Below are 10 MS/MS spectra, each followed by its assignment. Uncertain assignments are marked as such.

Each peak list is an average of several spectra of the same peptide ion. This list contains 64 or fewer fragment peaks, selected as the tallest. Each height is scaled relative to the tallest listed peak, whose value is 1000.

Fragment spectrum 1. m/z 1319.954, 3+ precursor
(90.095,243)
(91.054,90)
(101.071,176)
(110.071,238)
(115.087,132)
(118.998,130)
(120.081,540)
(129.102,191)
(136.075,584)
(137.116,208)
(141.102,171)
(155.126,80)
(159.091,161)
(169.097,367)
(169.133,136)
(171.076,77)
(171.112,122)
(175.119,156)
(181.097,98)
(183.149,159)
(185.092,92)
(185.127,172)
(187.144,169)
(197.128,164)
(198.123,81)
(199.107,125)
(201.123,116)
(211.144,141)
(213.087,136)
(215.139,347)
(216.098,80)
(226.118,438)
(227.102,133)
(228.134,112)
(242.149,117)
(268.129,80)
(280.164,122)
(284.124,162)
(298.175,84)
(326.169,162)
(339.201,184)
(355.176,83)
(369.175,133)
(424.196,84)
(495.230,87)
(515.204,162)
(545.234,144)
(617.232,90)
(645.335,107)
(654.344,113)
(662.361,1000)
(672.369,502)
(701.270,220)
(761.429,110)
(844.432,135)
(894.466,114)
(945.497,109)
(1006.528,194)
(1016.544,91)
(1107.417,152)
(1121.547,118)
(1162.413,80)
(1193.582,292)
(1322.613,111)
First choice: AKTLVYC[Carbamidomethyl]SEGSPEGFN[Deamidated]PQLFTSGTTYDASSVPLYNR (weak)
Peak identities:
(90.095,243) <n/a>
(91.054,90) <n/a>
(101.071,176) <imm Q>
(110.071,238) <n/a>
(115.087,132) <n/a>
(118.998,130) <n/a>
(120.081,540) <imm F>
(129.102,191) <n/a>
(136.075,584) <imm Y>
(137.116,208) <n/a>
(141.102,171) <n/a>
(155.126,80) <n/a>
(159.091,161) <n/a>
(169.097,367) <n/a>
(169.133,136) <n/a>
(171.076,77) <n/a>
(171.112,122) <n/a>
(175.119,156) <y1>
(181.097,98) <n/a>
(183.149,159) <n/a>
(185.092,92) <n/a>
(185.127,172) <n/a>
(187.144,169) <n/a>
(197.128,164) <n/a>
(198.123,81) <n/a>
(199.107,125) <n/a>
(201.123,116) <n/a>
(211.144,141) <n/a>
(213.087,136) <n/a>
(215.139,347) <n/a>
(216.098,80) <n/a>
(226.118,438) <n/a>
(227.102,133) <n/a>
(228.134,112) <n/a>
(242.149,117) <n/a>
(268.129,80) <n/a>
(280.164,122) <n/a>
(284.124,162) <int. PEG>
(298.175,84) <n/a>
(326.169,162) <n/a>
(339.201,184) <int. PQL>
(355.176,83) <n/a>
(369.175,133) <n/a>
(424.196,84) <n/a>
(495.230,87) <n/a>
(515.204,162) <n/a>
(545.234,144) <n/a>
(617.232,90) <n/a>
(645.335,107) <y5-17>
(654.344,113) <n/a>
(662.361,1000) <y5>
(672.369,502) <n/a>
(701.270,220) <n/a>
(761.429,110) <y6>
(844.432,135) <n/a>
(894.466,114) <n/a>
(945.497,109) <n/a>
(1006.528,194) <y9>
(1016.544,91) <n/a>
(1107.417,152) <n/a>
(1121.547,118) <y10>
(1162.413,80) <n/a>
(1193.582,292) <n/a>
(1322.613,111) <n/a>

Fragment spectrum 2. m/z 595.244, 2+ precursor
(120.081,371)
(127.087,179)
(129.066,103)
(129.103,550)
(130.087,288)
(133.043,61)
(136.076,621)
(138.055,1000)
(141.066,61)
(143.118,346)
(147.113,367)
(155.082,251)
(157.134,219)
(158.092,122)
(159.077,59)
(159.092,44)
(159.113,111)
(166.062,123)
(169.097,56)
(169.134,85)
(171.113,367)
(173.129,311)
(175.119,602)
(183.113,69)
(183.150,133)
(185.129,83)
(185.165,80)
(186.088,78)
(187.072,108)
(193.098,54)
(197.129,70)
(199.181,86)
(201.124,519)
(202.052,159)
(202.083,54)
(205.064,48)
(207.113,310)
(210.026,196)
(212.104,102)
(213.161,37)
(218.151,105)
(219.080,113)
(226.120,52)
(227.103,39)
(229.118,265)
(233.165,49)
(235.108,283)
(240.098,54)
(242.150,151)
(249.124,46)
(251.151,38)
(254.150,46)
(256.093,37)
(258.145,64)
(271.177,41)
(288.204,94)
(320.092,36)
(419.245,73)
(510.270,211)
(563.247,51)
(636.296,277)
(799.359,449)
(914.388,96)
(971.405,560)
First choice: AM[Oxidation]GDYGC[Carbamidomethyl]MLR (very strong)
Modifications: oxidation on M2 and carbamidomethylation on C7
Matched intensity: 30%
Backbone bonds with an ion: 7 of 9
Peak identities:
(120.081,371) <n/a>
(127.087,179) <n/a>
(129.066,103) <n/a>
(129.103,550) <n/a>
(130.087,288) <n/a>
(133.043,61) <imm C(cam)>
(136.076,621) <imm Y>
(138.055,1000) <n/a>
(141.066,61) <n/a>
(143.118,346) <n/a>
(147.113,367) <n/a>
(155.082,251) <b2-64>
(157.134,219) <n/a>
(158.092,122) <y1-17>
(159.077,59) <n/a>
(159.092,44) <n/a>
(159.113,111) <n/a>
(166.062,123) <n/a>
(169.097,56) <n/a>
(169.134,85) <n/a>
(171.113,367) <n/a>
(173.129,311) <n/a>
(175.119,602) <y1>
(183.113,69) <n/a>
(183.150,133) <n/a>
(185.129,83) <n/a>
(185.165,80) <n/a>
(186.088,78) <n/a>
(187.072,108) <n/a>
(193.098,54) <n/a>
(197.129,70) <n/a>
(199.181,86) <n/a>
(201.124,519) <n/a>
(202.052,159) <n/a>
(202.083,54) <n/a>
(205.064,48) <n/a>
(207.113,310) <n/a>
(210.026,196) <n/a>
(212.104,102) <b3-64>
(213.161,37) <n/a>
(218.151,105) <n/a>
(219.080,113) <b2>
(226.120,52) <n/a>
(227.103,39) <n/a>
(229.118,265) <n/a>
(233.165,49) <n/a>
(235.108,283) <n/a>
(240.098,54) <n/a>
(242.150,151) <n/a>
(249.124,46) <n/a>
(251.151,38) <n/a>
(254.150,46) <n/a>
(256.093,37) <n/a>
(258.145,64) <n/a>
(271.177,41) <y2-17>
(288.204,94) <y2>
(320.092,36) <int. M[Oxidation]GD>
(419.245,73) <y3>
(510.270,211) <n/a>
(563.247,51) <precursor-64^2>
(636.296,277) <y5>
(799.359,449) <y6>
(914.388,96) <y7>
(971.405,560) <y8>

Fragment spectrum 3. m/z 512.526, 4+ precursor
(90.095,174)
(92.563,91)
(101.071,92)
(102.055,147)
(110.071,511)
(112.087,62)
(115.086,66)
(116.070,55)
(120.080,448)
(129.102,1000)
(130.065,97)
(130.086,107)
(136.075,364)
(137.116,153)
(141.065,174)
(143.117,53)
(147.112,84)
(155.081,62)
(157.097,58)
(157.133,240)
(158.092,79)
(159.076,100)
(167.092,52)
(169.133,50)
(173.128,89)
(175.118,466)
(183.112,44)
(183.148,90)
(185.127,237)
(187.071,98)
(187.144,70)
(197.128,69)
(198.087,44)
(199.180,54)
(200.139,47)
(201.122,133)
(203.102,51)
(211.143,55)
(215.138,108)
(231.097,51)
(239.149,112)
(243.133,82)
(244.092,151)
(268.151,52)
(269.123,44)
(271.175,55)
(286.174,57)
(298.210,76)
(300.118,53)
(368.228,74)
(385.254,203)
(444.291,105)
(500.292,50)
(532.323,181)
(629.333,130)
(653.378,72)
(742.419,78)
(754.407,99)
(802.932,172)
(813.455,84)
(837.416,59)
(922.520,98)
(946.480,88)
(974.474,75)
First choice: ADGAKPSDLNRPGHVFPLR (very strong)
Modifications: none
Matched intensity: 35%
Backbone bonds with an ion: 9 of 18
Peak identities:
(90.095,174) <n/a>
(92.563,91) <n/a>
(101.071,92) <n/a>
(102.055,147) <n/a>
(110.071,511) <imm H>
(112.087,62) <imm R-17>
(115.086,66) <n/a>
(116.070,55) <n/a>
(120.080,448) <imm F>
(129.102,1000) <n/a>
(130.065,97) <n/a>
(130.086,107) <n/a>
(136.075,364) <n/a>
(137.116,153) <n/a>
(141.065,174) <n/a>
(143.117,53) <n/a>
(147.112,84) <n/a>
(155.081,62) <n/a>
(157.097,58) <n/a>
(157.133,240) <n/a>
(158.092,79) <y1-17>
(159.076,100) <a2>
(167.092,52) <n/a>
(169.133,50) <n/a>
(173.128,89) <n/a>
(175.118,466) <y1>
(183.112,44) <n/a>
(183.148,90) <n/a>
(185.127,237) <n/a>
(187.071,98) <b2>
(187.144,70) <n/a>
(197.128,69) <n/a>
(198.087,44) <n/a>
(199.180,54) <n/a>
(200.139,47) <n/a>
(201.122,133) <n/a>
(203.102,51) <n/a>
(211.143,55) <n/a>
(215.138,108) <n/a>
(231.097,51) <n/a>
(239.149,112) <n/a>
(243.133,82) <n/a>
(244.092,151) <b3>
(268.151,52) <n/a>
(269.123,44) <n/a>
(271.175,55) <y2-17>
(286.174,57) <n/a>
(298.210,76) <n/a>
(300.118,53) <int. PSD>
(368.228,74) <y3-17>
(385.254,203) <y3>
(444.291,105) <n/a>
(500.292,50) <n/a>
(532.323,181) <y4>
(629.333,130) <n/a>
(653.378,72) <y11^2>
(742.419,78) <n/a>
(754.407,99) <y13^2>
(802.932,172) <y14^2>
(813.455,84) <n/a>
(837.416,59) <n/a>
(922.520,98) <y8>
(946.480,88) <n/a>
(974.474,75) <n/a>

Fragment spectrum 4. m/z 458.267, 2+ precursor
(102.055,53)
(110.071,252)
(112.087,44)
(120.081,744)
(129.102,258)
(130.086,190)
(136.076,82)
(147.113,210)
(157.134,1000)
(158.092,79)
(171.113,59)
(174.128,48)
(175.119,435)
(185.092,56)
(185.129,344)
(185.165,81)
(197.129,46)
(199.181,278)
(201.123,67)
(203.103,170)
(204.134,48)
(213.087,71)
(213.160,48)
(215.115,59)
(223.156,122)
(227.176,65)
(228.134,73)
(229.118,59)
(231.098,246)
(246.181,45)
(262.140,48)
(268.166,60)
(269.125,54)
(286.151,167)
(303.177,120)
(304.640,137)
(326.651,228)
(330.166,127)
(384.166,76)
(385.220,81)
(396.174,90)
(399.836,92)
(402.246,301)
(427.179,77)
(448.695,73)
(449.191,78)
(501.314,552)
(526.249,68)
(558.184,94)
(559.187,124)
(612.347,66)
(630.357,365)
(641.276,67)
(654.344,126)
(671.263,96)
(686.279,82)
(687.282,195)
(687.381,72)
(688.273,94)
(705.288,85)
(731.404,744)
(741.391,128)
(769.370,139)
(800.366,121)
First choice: ALTEVVQR (very strong)
Modifications: none
Matched intensity: 50%
Backbone bonds with an ion: 6 of 7
Peak identities:
(102.055,53) <imm E>
(110.071,252) <n/a>
(112.087,44) <imm R-17>
(120.081,744) <n/a>
(129.102,258) <n/a>
(130.086,190) <n/a>
(136.076,82) <n/a>
(147.113,210) <n/a>
(157.134,1000) <a2>
(158.092,79) <y1-17>
(171.113,59) <n/a>
(174.128,48) <n/a>
(175.119,435) <y1>
(185.092,56) <n/a>
(185.129,344) <b2>
(185.165,81) <n/a>
(197.129,46) <n/a>
(199.181,278) <n/a>
(201.123,67) <int. EV-28>
(203.103,170) <int. TE-28>
(204.134,48) <n/a>
(213.087,71) <int. TE-18>
(213.160,48) <n/a>
(215.115,59) <n/a>
(223.156,122) <n/a>
(227.176,65) <n/a>
(228.134,73) <int. VQ>
(229.118,59) <int. EV>
(231.098,246) <int. TE>
(246.181,45) <n/a>
(262.140,48) <n/a>
(268.166,60) <b3-18>
(269.125,54) <n/a>
(286.151,167) <y2-17>
(303.177,120) <y2>
(304.640,137) <n/a>
(326.651,228) <n/a>
(330.166,127) <int. TEV>
(384.166,76) <n/a>
(385.220,81) <y3-17>
(396.174,90) <n/a>
(399.836,92) <n/a>
(402.246,301) <y3>
(427.179,77) <n/a>
(448.695,73) <n/a>
(449.191,78) <n/a>
(501.314,552) <y4>
(526.249,68) <n/a>
(558.184,94) <n/a>
(559.187,124) <n/a>
(612.347,66) <y5-18>
(630.357,365) <y5>
(641.276,67) <n/a>
(654.344,126) <n/a>
(671.263,96) <n/a>
(686.279,82) <n/a>
(687.282,195) <n/a>
(687.381,72) <n/a>
(688.273,94) <n/a>
(705.288,85) <n/a>
(731.404,744) <y6>
(741.391,128) <n/a>
(769.370,139) <n/a>
(800.366,121) <n/a>

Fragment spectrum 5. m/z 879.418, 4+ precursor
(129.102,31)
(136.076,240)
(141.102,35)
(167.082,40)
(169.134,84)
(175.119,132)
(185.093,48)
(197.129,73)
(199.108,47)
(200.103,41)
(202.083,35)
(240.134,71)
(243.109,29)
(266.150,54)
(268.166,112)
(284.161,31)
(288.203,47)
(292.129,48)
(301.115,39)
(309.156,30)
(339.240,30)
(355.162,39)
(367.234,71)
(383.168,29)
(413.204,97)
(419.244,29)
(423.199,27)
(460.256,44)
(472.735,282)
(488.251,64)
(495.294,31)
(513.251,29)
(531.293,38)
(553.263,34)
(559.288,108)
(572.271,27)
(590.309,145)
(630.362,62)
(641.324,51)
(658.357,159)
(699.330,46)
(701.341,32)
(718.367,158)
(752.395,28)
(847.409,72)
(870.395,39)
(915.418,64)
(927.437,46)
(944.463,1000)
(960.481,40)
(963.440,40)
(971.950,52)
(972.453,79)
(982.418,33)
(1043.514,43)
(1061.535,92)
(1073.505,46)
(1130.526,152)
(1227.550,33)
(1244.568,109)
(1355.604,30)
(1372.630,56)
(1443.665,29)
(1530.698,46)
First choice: AGYPVAVSSGATPAASNAPSVESAQNGEPEQGNMLR (very strong)
Modifications: none
Matched intensity: 88%
Backbone bonds with an ion: 20 of 35
Peak identities:
(129.102,31) <n/a>
(136.076,240) <imm Y>
(141.102,35) <n/a>
(167.082,40) <int. PS-18>
(169.134,84) <int. PV-28>
(175.119,132) <y1>
(185.093,48) <int. PS>
(197.129,73) <int. PV>
(199.108,47) <int. TP>
(200.103,41) <int. AQ>
(202.083,35) <int. SN>
(240.134,71) <int. PAA>
(243.109,29) <int. QN>
(266.150,54) <int. PSV-18>
(268.166,112) <int. PVA>
(284.161,31) <int. PSV>
(288.203,47) <y2>
(292.129,48) <b3>
(301.115,39) <int. NGE>
(309.156,30) <n/a>
(339.240,30) <n/a>
(355.162,39) <int. PEQ>
(367.234,71) <int. PVAV>
(383.168,29) <n/a>
(413.204,97) <int. PSVE>
(419.244,29) <y3>
(423.199,27) <n/a>
(460.256,44) <a5>
(472.735,282) <y8^2>
(488.251,64) <b5>
(495.294,31) <n/a>
(513.251,29) <n/a>
(531.293,38) <a6>
(553.263,34) <n/a>
(559.288,108) <b6>
(572.271,27) <n/a>
(590.309,145) <y5>
(630.362,62) <a7>
(641.324,51) <n/a>
(658.357,159) <b7>
(699.330,46) <n/a>
(701.341,32) <y6-17>
(718.367,158) <y6>
(752.395,28) <n/a>
(847.409,72) <y7>
(870.395,39) <n/a>
(915.418,64) <n/a>
(927.437,46) <y8-17>
(944.463,1000) <y8>
(960.481,40) <b11>
(963.440,40) <y18-17^2>
(971.950,52) <y18^2>
(972.453,79) <y18^2 13C>
(982.418,33) <n/a>
(1043.514,43) <b12-18>
(1061.535,92) <b12>
(1073.505,46) <y9>
(1130.526,152) <y10>
(1227.550,33) <n/a>
(1244.568,109) <y11>
(1355.604,30) <y12-17>
(1372.630,56) <y12>
(1443.665,29) <y13>
(1530.698,46) <y14>

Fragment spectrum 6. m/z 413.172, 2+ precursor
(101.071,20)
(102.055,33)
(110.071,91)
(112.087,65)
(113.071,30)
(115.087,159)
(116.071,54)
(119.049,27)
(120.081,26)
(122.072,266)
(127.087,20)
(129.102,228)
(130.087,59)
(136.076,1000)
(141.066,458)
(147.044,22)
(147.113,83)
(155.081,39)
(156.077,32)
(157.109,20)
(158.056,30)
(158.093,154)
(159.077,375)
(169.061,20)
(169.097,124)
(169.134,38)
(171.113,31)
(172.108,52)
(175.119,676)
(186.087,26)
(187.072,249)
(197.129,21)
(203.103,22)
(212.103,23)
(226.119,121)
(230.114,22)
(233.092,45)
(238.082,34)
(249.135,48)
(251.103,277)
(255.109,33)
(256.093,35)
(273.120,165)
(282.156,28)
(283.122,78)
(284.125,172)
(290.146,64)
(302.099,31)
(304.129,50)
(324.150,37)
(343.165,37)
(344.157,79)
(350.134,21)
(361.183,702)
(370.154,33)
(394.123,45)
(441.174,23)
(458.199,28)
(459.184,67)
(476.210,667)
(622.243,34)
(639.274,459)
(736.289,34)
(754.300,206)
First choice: ADYDADR (very strong)
Modifications: none
Matched intensity: 63%
Backbone bonds with an ion: 6 of 6
Peak identities:
(101.071,20) <n/a>
(102.055,33) <n/a>
(110.071,91) <n/a>
(112.087,65) <imm R-17>
(113.071,30) <n/a>
(115.087,159) <n/a>
(116.071,54) <n/a>
(119.049,27) <n/a>
(120.081,26) <n/a>
(122.072,266) <n/a>
(127.087,20) <n/a>
(129.102,228) <n/a>
(130.087,59) <n/a>
(136.076,1000) <imm Y>
(141.066,458) <n/a>
(147.044,22) <n/a>
(147.113,83) <n/a>
(155.081,39) <n/a>
(156.077,32) <n/a>
(157.109,20) <y1-18>
(158.056,30) <n/a>
(158.093,154) <y1-17>
(159.077,375) <a2>
(169.061,20) <b2-18>
(169.097,124) <n/a>
(169.134,38) <n/a>
(171.113,31) <n/a>
(172.108,52) <n/a>
(175.119,676) <y1>
(186.087,26) <n/a>
(187.072,249) <b2>
(197.129,21) <n/a>
(203.103,22) <n/a>
(212.103,23) <n/a>
(226.119,121) <n/a>
(230.114,22) <n/a>
(233.092,45) <n/a>
(238.082,34) <n/a>
(249.135,48) <n/a>
(251.103,277) <n/a>
(255.109,33) <n/a>
(256.093,35) <n/a>
(273.120,165) <y2-17>
(282.156,28) <n/a>
(283.122,78) <n/a>
(284.125,172) <n/a>
(290.146,64) <y2>
(302.099,31) <int. DAD>
(304.129,50) <n/a>
(324.150,37) <n/a>
(343.165,37) <n/a>
(344.157,79) <y3-17>
(350.134,21) <b3>
(361.183,702) <y3>
(370.154,33) <n/a>
(394.123,45) <int. DYD>
(441.174,23) <n/a>
(458.199,28) <y4-18>
(459.184,67) <y4-17>
(476.210,667) <y4>
(622.243,34) <y5-17>
(639.274,459) <y5>
(736.289,34) <y6-18>
(754.300,206) <y6>

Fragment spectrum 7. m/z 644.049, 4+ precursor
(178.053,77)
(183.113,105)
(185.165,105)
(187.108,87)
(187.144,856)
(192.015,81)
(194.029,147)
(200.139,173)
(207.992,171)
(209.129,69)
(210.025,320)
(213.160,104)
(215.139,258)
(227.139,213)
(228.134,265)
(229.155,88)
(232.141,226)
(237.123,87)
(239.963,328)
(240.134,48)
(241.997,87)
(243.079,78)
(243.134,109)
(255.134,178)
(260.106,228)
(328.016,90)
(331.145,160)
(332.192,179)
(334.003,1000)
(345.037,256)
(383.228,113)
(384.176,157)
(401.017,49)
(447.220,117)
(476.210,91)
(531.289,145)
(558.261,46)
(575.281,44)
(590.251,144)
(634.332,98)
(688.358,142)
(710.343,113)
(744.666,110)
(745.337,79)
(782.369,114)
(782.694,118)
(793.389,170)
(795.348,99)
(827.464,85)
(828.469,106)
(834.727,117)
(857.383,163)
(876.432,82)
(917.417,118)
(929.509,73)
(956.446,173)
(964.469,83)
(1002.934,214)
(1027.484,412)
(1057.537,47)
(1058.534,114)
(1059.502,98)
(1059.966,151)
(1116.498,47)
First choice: AGVLN[Deamidated]LGDKDLSRDDYSYNEDGR (strong)
Modifications: deamidation on N5
Matched intensity: 15%
Backbone bonds with an ion: 8 of 22
Peak identities:
(178.053,77) <n/a>
(183.113,105) <n/a>
(185.165,105) <n/a>
(187.108,87) <n/a>
(187.144,856) <n/a>
(192.015,81) <n/a>
(194.029,147) <n/a>
(200.139,173) <a3>
(207.992,171) <n/a>
(209.129,69) <n/a>
(210.025,320) <n/a>
(213.160,104) <n/a>
(215.139,258) <n/a>
(227.139,213) <n/a>
(228.134,265) <b3>
(229.155,88) <n/a>
(232.141,226) <y2>
(237.123,87) <n/a>
(239.963,328) <n/a>
(240.134,48) <n/a>
(241.997,87) <n/a>
(243.079,78) <n/a>
(243.134,109) <n/a>
(255.134,178) <n/a>
(260.106,228) <n/a>
(328.016,90) <n/a>
(331.145,160) <n/a>
(332.192,179) <n/a>
(334.003,1000) <n/a>
(345.037,256) <n/a>
(383.228,113) <n/a>
(384.176,157) <n/a>
(401.017,49) <n/a>
(447.220,117) <n/a>
(476.210,91) <y4>
(531.289,145) <n/a>
(558.261,46) <n/a>
(575.281,44) <n/a>
(590.251,144) <y5>
(634.332,98) <n/a>
(688.358,142) <n/a>
(710.343,113) <n/a>
(744.666,110) <n/a>
(745.337,79) <n/a>
(782.369,114) <n/a>
(782.694,118) <y20^3>
(793.389,170) <n/a>
(795.348,99) <y13^2>
(827.464,85) <n/a>
(828.469,106) <n/a>
(834.727,117) <y22^3>
(857.383,163) <n/a>
(876.432,82) <n/a>
(917.417,118) <n/a>
(929.509,73) <n/a>
(956.446,173) <n/a>
(964.469,83) <n/a>
(1002.934,214) <y17^2>
(1027.484,412) <n/a>
(1057.537,47) <n/a>
(1058.534,114) <n/a>
(1059.502,98) <y18^2>
(1059.966,151) <n/a>
(1116.498,47) <n/a>

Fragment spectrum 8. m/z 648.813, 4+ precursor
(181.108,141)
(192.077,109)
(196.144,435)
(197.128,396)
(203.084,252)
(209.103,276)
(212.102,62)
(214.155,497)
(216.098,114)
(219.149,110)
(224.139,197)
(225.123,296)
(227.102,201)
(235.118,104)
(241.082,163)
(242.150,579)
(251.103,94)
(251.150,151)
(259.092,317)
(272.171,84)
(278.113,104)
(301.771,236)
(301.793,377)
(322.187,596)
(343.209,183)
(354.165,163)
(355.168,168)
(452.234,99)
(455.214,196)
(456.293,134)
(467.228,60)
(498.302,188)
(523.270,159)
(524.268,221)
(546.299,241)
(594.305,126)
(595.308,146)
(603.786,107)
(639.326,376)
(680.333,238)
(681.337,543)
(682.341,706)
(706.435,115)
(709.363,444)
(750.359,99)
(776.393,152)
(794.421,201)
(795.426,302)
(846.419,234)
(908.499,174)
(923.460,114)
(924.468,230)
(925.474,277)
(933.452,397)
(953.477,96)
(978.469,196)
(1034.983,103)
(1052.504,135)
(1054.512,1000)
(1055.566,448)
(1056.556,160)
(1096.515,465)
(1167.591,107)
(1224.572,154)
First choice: AMLAHPELDYNLQYSHYNGTVR (strong)
Modifications: none
Matched intensity: 19%
Backbone bonds with an ion: 10 of 21
Peak identities:
(181.108,141) <n/a>
(192.077,109) <n/a>
(196.144,435) <n/a>
(197.128,396) <n/a>
(203.084,252) <b2>
(209.103,276) <n/a>
(212.102,62) <n/a>
(214.155,497) <n/a>
(216.098,114) <n/a>
(219.149,110) <n/a>
(224.139,197) <n/a>
(225.123,296) <n/a>
(227.102,201) <n/a>
(235.118,104) <n/a>
(241.082,163) <n/a>
(242.150,579) <n/a>
(251.103,94) <n/a>
(251.150,151) <n/a>
(259.092,317) <n/a>
(272.171,84) <n/a>
(278.113,104) <n/a>
(301.771,236) <n/a>
(301.793,377) <n/a>
(322.187,596) <n/a>
(343.209,183) <n/a>
(354.165,163) <n/a>
(355.168,168) <n/a>
(452.234,99) <n/a>
(455.214,196) <n/a>
(456.293,134) <n/a>
(467.228,60) <y8^2>
(498.302,188) <n/a>
(523.270,159) <n/a>
(524.268,221) <b5>
(546.299,241) <y5>
(594.305,126) <n/a>
(595.308,146) <n/a>
(603.786,107) <y10-18^2>
(639.326,376) <n/a>
(680.333,238) <n/a>
(681.337,543) <n/a>
(682.341,706) <n/a>
(706.435,115) <n/a>
(709.363,444) <y6>
(750.359,99) <b7>
(776.393,152) <n/a>
(794.421,201) <n/a>
(795.426,302) <n/a>
(846.419,234) <y7>
(908.499,174) <n/a>
(923.460,114) <n/a>
(924.468,230) <n/a>
(925.474,277) <n/a>
(933.452,397) <y8>
(953.477,96) <n/a>
(978.469,196) <b9>
(1034.983,103) <y17^2>
(1052.504,135) <n/a>
(1054.512,1000) <n/a>
(1055.566,448) <n/a>
(1056.556,160) <n/a>
(1096.515,465) <y9>
(1167.591,107) <n/a>
(1224.572,154) <y10>

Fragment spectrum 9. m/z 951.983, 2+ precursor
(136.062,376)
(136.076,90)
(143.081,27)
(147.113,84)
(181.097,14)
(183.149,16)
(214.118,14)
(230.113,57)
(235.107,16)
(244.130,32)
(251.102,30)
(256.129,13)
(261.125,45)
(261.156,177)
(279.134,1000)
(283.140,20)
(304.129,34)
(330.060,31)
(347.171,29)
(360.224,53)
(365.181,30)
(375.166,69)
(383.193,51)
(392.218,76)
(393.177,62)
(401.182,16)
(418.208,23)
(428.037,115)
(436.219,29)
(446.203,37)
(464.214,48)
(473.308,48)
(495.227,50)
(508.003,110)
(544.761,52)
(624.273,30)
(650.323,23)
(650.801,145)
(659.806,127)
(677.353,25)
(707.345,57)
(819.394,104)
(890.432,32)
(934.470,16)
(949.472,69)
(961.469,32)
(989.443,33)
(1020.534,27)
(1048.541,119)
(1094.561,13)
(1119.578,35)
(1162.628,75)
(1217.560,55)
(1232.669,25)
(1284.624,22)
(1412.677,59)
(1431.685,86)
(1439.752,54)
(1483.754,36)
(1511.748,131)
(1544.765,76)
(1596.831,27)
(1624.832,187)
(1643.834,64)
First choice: AASYAPTLISHGDQVLPY (strong)
Modifications: none
Matched intensity: 45%
Backbone bonds with an ion: 8 of 17
Peak identities:
(136.062,376) <n/a>
(136.076,90) <imm Y>
(143.081,27) <b2>
(147.113,84) <n/a>
(181.097,14) <n/a>
(183.149,16) <n/a>
(214.118,14) <n/a>
(230.113,57) <b3>
(235.107,16) <int. YA>
(244.130,32) <n/a>
(251.102,30) <int. SY>
(256.129,13) <n/a>
(261.125,45) <y2-18>
(261.156,177) <n/a>
(279.134,1000) <y2>
(283.140,20) <n/a>
(304.129,34) <n/a>
(330.060,31) <n/a>
(347.171,29) <n/a>
(360.224,53) <n/a>
(365.181,30) <a4>
(375.166,69) <b4-18>
(383.193,51) <n/a>
(392.218,76) <y3>
(393.177,62) <b4>
(401.182,16) <n/a>
(418.208,23) <n/a>
(428.037,115) <n/a>
(436.219,29) <a5>
(446.203,37) <b5-18>
(464.214,48) <b5>
(473.308,48) <n/a>
(495.227,50) <n/a>
(508.003,110) <n/a>
(544.761,52) <n/a>
(624.273,30) <n/a>
(650.323,23) <n/a>
(650.801,145) <n/a>
(659.806,127) <n/a>
(677.353,25) <n/a>
(707.345,57) <n/a>
(819.394,104) <n/a>
(890.432,32) <n/a>
(934.470,16) <n/a>
(949.472,69) <n/a>
(961.469,32) <n/a>
(989.443,33) <n/a>
(1020.534,27) <n/a>
(1048.541,119) <n/a>
(1094.561,13) <b11-18>
(1119.578,35) <n/a>
(1162.628,75) <n/a>
(1217.560,55) <n/a>
(1232.669,25) <n/a>
(1284.624,22) <b13>
(1412.677,59) <b14>
(1431.685,86) <n/a>
(1439.752,54) <y13>
(1483.754,36) <a15>
(1511.748,131) <b15>
(1544.765,76) <n/a>
(1596.831,27) <a16>
(1624.832,187) <b16>
(1643.834,64) <n/a>

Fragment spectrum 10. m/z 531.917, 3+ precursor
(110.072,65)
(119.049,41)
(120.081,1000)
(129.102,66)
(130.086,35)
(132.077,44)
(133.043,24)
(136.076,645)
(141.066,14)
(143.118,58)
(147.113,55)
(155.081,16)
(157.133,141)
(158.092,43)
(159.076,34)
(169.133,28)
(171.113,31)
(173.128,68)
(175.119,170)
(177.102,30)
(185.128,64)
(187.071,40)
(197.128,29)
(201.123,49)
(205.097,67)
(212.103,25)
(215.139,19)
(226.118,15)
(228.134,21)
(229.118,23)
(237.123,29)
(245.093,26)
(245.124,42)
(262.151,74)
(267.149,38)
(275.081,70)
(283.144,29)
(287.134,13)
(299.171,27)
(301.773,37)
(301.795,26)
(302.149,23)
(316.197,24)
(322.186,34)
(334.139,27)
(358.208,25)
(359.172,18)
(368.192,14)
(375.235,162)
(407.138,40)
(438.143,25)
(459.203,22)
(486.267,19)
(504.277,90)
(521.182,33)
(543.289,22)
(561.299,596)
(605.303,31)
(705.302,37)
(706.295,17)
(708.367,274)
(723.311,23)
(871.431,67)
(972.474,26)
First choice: ALNC[Carbamidomethyl]YTYFGELSR (very strong)
Modifications: carbamidomethylation on C4
Matched intensity: 79%
Backbone bonds with an ion: 11 of 12
Peak identities:
(110.072,65) <n/a>
(119.049,41) <n/a>
(120.081,1000) <imm F>
(129.102,66) <n/a>
(130.086,35) <n/a>
(132.077,44) <n/a>
(133.043,24) <imm C(cam)>
(136.076,645) <imm Y>
(141.066,14) <n/a>
(143.118,58) <n/a>
(147.113,55) <n/a>
(155.081,16) <n/a>
(157.133,141) <a2>
(158.092,43) <y1-17>
(159.076,34) <int. GE-28>
(169.133,28) <n/a>
(171.113,31) <n/a>
(173.128,68) <int. LS-28>
(175.119,170) <y1>
(177.102,30) <int. FG-28>
(185.128,64) <b2>
(187.071,40) <int. GE>
(197.128,29) <n/a>
(201.123,49) <int. LS>
(205.097,67) <int. FG>
(212.103,25) <n/a>
(215.139,19) <n/a>
(226.118,15) <n/a>
(228.134,21) <int. LN>
(229.118,23) <n/a>
(237.123,29) <n/a>
(245.093,26) <n/a>
(245.124,42) <y2-17>
(262.151,74) <y2>
(267.149,38) <n/a>
(275.081,70) <int. NC[Carbamidomethyl]>
(283.144,29) <n/a>
(287.134,13) <n/a>
(299.171,27) <b3>
(301.773,37) <n/a>
(301.795,26) <n/a>
(302.149,23) <n/a>
(316.197,24) <n/a>
(322.186,34) <n/a>
(334.139,27) <int. FGE>
(358.208,25) <y3-17>
(359.172,18) <n/a>
(368.192,14) <n/a>
(375.235,162) <y3>
(407.138,40) <n/a>
(438.143,25) <int. NC[Carbamidomethyl]Y>
(459.203,22) <b4>
(486.267,19) <y4-18>
(504.277,90) <y4>
(521.182,33) <n/a>
(543.289,22) <y5-18>
(561.299,596) <y5>
(605.303,31) <n/a>
(705.302,37) <n/a>
(706.295,17) <n/a>
(708.367,274) <y6>
(723.311,23) <b6>
(871.431,67) <y7>
(972.474,26) <y8>

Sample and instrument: The material is from Escherichia coli. Fragmented by HCD.